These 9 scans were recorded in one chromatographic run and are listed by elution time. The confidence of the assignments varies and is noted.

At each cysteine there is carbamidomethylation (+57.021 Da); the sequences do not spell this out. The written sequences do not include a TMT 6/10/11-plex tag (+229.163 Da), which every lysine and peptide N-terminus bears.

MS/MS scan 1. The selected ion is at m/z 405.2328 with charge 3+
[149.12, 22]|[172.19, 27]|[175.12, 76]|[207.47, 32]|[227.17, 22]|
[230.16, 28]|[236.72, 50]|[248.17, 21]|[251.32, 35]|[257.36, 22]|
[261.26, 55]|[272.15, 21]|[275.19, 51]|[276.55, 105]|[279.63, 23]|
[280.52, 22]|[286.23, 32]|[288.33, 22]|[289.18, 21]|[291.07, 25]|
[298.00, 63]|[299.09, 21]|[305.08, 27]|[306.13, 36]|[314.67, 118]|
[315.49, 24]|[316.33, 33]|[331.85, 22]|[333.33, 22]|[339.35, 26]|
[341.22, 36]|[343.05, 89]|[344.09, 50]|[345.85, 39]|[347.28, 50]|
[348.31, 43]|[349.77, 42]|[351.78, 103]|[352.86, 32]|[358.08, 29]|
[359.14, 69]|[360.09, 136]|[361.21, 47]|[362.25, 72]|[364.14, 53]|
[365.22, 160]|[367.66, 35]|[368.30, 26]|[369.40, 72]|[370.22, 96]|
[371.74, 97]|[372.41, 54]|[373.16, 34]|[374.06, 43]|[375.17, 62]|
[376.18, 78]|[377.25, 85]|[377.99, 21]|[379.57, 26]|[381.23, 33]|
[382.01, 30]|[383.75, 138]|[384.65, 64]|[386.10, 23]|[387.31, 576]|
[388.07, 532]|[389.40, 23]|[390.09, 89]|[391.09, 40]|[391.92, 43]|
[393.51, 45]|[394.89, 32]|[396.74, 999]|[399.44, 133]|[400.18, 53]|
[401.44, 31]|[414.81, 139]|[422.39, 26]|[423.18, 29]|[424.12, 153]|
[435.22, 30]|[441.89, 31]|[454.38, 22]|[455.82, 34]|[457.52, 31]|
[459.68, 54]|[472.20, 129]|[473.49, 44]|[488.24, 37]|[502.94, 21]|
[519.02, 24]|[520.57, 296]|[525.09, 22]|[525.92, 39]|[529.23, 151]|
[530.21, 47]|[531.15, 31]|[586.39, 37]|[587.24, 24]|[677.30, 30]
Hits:
  LNERPAER 0.75
Fragment ions: b7++ = 520.57, precursor-H2O+++ = 399.44, y4+ = 472.20, y5++ = 314.67, b4++ = 371.74, y6-H2O++ = 370.22, b1+ = 343.05, y1+ = 175.12, y3+ = 375.17, b3+ = 586.39

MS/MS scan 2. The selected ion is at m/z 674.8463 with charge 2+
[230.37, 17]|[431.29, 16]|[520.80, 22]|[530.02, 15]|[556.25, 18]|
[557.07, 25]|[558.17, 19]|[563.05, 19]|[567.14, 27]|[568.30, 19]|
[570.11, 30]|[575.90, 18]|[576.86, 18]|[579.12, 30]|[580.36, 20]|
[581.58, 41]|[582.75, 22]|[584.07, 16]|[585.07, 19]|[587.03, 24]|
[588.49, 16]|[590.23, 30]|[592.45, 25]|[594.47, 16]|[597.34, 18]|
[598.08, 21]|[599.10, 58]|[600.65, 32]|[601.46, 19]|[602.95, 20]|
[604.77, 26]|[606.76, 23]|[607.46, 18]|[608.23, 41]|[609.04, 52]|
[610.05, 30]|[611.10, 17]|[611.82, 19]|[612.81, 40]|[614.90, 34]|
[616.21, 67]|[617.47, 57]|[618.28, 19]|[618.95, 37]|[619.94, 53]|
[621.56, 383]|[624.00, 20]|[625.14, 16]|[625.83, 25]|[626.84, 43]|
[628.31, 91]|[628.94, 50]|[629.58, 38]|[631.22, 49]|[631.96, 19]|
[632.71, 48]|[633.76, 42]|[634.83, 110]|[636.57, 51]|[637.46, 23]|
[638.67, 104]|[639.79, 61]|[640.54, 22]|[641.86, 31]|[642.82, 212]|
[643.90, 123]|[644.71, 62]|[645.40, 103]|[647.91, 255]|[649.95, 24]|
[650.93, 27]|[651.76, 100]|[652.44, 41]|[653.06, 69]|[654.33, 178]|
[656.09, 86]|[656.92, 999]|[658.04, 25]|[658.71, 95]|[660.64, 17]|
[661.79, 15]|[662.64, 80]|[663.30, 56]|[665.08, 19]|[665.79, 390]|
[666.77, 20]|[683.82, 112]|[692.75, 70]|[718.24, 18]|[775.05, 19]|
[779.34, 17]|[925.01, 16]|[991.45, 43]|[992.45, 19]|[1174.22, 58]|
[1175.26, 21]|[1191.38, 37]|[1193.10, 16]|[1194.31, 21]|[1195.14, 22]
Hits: not identified

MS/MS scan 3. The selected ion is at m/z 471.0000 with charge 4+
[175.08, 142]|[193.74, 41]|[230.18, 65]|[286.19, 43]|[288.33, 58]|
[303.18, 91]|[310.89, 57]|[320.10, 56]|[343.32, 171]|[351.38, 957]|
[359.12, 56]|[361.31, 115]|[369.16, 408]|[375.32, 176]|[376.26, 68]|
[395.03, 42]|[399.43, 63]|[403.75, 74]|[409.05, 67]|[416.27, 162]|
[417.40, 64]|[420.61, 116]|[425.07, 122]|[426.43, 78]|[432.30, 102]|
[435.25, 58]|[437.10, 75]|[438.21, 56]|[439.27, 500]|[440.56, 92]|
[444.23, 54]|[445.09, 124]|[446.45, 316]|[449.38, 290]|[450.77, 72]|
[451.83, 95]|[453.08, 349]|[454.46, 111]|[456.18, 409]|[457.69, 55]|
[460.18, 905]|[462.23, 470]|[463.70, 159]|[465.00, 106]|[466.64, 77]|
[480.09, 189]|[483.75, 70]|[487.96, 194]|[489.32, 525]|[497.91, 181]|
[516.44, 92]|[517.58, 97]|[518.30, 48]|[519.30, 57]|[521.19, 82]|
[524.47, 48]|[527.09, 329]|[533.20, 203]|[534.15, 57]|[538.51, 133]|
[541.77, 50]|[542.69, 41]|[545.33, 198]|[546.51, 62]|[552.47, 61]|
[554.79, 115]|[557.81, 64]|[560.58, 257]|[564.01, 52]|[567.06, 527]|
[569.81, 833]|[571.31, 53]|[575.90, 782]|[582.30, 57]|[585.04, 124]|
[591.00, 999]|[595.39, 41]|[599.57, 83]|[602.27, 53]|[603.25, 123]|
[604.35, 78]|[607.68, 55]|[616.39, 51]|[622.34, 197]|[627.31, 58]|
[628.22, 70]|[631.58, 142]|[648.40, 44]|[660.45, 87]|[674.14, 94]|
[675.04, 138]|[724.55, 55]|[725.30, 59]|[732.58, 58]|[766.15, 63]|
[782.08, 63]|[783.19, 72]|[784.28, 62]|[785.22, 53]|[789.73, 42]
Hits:
  RFSEGTSADREIQR 0.99
Matched intensity: 38%
Fragment ions: b9++ = 591.00, y5++ = 351.38, b13+++ = 569.81, y10++ = 567.06, b12+++ = 527.09, b10+++ = 446.45, b2+ or b8++ = 533.20, y4+ = 545.33, y8++ = 487.96, b7++ = 497.91, b4++ = 375.32, y3+ = 416.27, y1+ = 175.08, y11++ = 631.58, y12++ = 675.04, y9++ = 538.51, b3-NH3+ = 603.25, b6++ = 454.46, y2+ = 303.18, y3+ 13C = 417.40, y4+ 13C = 546.51

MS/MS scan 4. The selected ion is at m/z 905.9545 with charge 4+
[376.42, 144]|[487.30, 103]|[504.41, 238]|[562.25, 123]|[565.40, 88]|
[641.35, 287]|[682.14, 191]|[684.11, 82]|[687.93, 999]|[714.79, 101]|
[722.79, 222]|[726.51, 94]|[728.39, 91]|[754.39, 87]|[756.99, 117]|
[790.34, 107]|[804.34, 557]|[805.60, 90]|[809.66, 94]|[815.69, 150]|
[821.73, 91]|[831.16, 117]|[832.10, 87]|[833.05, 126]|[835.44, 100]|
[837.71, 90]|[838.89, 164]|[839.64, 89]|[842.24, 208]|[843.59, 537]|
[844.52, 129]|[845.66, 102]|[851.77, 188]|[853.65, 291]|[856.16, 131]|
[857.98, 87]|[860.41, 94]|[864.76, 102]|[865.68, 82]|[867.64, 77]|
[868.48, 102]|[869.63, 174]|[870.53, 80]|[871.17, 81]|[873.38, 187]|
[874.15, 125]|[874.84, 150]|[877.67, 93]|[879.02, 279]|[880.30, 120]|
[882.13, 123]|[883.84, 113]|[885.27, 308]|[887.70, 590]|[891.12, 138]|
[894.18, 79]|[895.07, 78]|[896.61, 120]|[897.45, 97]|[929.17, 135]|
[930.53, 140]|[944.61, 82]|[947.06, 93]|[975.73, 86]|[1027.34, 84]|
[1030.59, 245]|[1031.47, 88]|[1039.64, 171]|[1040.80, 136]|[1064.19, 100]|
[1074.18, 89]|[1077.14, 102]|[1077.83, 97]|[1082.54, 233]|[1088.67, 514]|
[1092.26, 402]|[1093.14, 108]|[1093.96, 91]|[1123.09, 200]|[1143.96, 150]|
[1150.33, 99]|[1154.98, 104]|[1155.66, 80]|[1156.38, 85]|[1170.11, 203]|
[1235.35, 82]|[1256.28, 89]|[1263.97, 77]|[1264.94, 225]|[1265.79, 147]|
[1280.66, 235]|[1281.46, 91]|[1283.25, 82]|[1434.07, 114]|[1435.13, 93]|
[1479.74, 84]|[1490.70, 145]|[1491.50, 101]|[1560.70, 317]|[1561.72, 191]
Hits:
  GMFYNSYPQQDGKSDGTETSTNLHQK 0.99
Matched intensity: 27%
Fragment ions: y15+++ = 687.93, y16++ = 1088.67, b7+ = 1092.26, b11+ = 1560.70, y3+ = 641.35, y2+ = 504.41, b5+ = 842.24, b11+ 13C = 1561.72, b23++ = 1490.70, y1+ = 376.42, b22++ = 1434.07, b7+ 13C = 1093.14, y2-NH3+ = 487.30, y5+ = 868.48, b4+ = 728.39, b3+ = 565.40, y4+ = 754.39, b19++ = 1283.25

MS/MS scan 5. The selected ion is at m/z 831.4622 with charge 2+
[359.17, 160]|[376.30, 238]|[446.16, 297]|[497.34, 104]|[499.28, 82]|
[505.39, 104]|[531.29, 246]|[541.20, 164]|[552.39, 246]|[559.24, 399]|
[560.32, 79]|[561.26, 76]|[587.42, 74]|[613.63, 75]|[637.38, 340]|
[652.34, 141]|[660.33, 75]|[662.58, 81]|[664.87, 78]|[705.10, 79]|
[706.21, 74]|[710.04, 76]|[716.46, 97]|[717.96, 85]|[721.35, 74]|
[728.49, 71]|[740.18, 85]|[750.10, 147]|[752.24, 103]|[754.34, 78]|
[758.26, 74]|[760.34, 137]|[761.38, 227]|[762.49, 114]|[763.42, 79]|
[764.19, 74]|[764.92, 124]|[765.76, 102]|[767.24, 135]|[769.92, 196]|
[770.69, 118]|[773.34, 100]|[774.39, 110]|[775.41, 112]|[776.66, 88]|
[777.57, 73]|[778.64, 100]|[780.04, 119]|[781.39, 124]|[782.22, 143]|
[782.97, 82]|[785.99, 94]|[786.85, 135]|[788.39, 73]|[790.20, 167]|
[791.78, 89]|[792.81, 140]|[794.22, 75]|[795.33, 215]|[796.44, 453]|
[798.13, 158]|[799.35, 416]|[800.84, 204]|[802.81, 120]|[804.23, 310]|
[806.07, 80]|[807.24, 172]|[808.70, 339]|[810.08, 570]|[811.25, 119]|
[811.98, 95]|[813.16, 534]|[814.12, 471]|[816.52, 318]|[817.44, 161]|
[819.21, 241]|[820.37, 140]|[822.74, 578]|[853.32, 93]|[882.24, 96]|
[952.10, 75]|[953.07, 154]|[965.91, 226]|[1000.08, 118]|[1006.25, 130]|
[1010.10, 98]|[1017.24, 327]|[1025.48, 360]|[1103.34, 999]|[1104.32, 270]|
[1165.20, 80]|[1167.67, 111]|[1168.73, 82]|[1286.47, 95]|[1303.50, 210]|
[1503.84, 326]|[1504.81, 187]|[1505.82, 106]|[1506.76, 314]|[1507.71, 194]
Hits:
  ESLPPEQFEK 0.99
Matched intensity: 25%
Fragment ions: y7+ = 1103.34, precursor-H2O++ = 822.74, b3+ = 559.24, b2+ = 446.16, y7+ 13C = 1104.32, y7++ = 552.39, a3+ = 531.29, y1+ = 376.30, y9+ = 1303.50, b3-H2O+ = 541.20, b1+ = 359.17, y3+ = 652.34, y2+ = 505.39, b6+ = 882.24, b9+ = 1286.47, b3+ 13C = 560.32

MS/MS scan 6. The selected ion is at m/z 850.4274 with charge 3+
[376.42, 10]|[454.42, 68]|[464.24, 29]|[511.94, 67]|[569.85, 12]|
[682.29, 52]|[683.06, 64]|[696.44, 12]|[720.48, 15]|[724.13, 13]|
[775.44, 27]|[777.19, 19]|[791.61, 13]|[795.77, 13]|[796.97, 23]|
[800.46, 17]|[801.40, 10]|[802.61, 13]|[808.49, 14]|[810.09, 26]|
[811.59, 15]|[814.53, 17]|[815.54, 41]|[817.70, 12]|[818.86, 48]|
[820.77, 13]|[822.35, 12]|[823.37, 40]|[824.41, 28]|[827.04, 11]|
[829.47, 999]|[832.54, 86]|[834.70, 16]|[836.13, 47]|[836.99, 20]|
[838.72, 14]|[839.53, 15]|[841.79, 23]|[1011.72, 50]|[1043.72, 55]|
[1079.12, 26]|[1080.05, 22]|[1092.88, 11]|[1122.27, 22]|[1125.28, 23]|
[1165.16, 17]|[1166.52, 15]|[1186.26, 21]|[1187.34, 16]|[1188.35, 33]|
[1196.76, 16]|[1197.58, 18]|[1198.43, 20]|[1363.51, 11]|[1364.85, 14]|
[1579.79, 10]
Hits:
  AYPYM[Oxidation]EGEPEDDVYLKR 0.90
Matched intensity: 12%
Fragment ions: y5++ = 454.42, y15++ = 1043.72, y9++ = 682.29, b16++ = 1188.35, b2+ = 464.24, y11++ = 775.44, y16++ = 1125.28

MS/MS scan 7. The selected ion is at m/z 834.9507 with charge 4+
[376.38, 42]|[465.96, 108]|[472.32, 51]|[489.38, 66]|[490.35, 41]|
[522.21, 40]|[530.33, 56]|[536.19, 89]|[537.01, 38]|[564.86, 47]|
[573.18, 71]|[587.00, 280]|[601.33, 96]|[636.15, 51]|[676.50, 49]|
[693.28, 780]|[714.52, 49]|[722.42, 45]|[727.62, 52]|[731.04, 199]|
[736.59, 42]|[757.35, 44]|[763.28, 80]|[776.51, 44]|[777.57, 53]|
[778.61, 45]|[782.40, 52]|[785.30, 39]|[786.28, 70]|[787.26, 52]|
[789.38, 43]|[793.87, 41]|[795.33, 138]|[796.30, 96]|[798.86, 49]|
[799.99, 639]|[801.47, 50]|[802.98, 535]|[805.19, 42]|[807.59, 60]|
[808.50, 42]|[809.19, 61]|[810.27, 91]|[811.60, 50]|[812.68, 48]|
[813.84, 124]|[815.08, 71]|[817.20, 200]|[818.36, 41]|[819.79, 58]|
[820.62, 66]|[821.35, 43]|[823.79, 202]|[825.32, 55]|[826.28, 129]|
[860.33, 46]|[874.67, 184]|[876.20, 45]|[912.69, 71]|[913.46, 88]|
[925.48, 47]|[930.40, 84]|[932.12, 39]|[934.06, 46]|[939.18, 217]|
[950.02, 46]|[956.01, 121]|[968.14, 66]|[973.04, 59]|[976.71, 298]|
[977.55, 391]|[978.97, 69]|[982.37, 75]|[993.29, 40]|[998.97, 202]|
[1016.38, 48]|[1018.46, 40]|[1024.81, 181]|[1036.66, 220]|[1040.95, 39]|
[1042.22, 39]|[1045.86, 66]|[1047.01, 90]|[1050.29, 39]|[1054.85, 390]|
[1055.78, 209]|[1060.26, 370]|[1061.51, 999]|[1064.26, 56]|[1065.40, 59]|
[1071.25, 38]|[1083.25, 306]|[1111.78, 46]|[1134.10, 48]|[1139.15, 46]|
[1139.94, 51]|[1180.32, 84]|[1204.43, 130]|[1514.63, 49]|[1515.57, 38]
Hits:
  IEEIKTPDSFEESQGEEIGKVER 0.99
Matched intensity: 29%
Fragment ions: b8++ = 693.28, b22+++ or b5-NH3+ = 1054.85, y17++ = 1083.25, b6++ = 587.00, b12++ = 939.18, y22+++ = 998.97, y11++ = 731.04, b11++ = 874.67, y12++ = 795.33, b17++ = 1204.43, y21+++ = 956.01, y6++ = 465.96, b3+ = 601.33, b10++ = 810.27, b14++ = 1047.01, b2+ = 472.32, b4+ = 714.52

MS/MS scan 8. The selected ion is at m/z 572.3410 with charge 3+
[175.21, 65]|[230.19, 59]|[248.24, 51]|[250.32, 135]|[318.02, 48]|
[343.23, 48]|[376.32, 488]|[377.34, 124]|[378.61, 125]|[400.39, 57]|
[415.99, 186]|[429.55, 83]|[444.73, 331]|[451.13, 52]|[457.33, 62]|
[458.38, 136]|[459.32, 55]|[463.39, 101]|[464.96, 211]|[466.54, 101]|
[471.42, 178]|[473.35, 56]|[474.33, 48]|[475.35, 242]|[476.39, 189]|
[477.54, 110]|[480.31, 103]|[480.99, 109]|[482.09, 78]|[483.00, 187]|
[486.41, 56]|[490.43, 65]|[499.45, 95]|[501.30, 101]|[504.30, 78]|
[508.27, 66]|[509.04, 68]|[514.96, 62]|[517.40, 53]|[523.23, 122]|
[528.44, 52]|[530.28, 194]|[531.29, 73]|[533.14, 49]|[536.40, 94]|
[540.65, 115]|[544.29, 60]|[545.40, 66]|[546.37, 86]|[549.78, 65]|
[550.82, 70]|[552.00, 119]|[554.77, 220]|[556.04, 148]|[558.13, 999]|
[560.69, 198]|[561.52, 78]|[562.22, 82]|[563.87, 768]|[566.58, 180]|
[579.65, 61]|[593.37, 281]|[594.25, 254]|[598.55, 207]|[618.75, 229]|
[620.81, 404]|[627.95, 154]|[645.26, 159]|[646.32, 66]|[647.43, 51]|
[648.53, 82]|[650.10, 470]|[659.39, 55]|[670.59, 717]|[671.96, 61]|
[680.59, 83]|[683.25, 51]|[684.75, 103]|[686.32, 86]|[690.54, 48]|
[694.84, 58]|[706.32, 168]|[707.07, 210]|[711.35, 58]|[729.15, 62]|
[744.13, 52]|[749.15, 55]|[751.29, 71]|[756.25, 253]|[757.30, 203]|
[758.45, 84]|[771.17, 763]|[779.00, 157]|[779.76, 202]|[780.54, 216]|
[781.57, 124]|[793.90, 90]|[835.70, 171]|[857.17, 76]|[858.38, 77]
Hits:
  LRYPVTPELLER 0.98
Matched intensity: 18%
Fragment ions: b11++ = 771.17, b9++ = 650.10, b8++ = 593.37, y4+ = 530.28, precursor-H2O+++ = 566.58, a2+ or b6-H2O++ = 471.42, b2++ = 250.32, b6++ = 480.31, b2+ = 499.45, y4+ 13C = 531.29, y1+ = 175.21, y5+ = 659.39, b1+ = 343.23

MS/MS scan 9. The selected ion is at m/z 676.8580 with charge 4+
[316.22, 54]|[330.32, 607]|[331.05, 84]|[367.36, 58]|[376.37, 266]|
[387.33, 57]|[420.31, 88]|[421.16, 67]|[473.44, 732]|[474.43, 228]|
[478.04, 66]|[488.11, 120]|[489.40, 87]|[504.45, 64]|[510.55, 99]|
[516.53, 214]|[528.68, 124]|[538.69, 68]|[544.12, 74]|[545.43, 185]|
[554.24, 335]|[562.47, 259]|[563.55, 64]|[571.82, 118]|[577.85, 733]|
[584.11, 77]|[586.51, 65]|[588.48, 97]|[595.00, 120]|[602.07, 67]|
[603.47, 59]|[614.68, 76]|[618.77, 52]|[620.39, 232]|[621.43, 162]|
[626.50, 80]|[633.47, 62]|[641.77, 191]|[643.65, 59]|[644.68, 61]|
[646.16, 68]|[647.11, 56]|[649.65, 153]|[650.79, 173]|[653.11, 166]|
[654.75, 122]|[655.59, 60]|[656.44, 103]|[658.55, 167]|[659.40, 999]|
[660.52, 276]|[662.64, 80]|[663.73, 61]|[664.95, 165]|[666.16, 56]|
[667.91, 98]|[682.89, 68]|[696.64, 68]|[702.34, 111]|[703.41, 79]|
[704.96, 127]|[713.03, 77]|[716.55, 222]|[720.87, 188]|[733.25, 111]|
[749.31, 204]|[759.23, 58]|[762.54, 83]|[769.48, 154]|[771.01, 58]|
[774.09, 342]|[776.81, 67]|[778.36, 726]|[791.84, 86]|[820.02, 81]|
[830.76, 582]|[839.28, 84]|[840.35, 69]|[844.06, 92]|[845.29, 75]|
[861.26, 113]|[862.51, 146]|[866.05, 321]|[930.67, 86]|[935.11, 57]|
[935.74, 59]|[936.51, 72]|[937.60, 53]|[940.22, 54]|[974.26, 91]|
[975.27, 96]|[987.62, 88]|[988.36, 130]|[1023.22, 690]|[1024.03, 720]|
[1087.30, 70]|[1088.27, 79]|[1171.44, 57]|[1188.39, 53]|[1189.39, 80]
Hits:
  DAEMPATEKDLAEDAPWK 0.99
Matched intensity: 32%
Fragment ions: y3+ = 659.40, b7++ = 473.44, y3++ = 330.32, b11++ = 830.76, b10++ = 774.09, b12++ = 866.05, y3+ 13C = 660.52, y1+ = 376.37, y2+ = 562.47, b9++ = 716.55, b3+ or y2-NH3+ = 545.43, b14++ = 988.36, y6++ = 488.11, b13++ = 930.67, y2+ 13C = 563.55

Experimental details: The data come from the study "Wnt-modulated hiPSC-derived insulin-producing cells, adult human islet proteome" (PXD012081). The material is from Homo sapiens. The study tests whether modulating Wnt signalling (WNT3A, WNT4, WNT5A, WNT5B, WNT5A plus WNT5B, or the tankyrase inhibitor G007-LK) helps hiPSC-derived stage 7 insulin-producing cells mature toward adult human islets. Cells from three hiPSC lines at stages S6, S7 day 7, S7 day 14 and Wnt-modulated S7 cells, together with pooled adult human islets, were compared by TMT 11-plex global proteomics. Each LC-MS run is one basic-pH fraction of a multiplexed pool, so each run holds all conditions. The digestion used trypsin. Instrument used: Orbitrap Fusion. Fragmentation used: CID. Fragment m/z values are accurate only to about 0.5.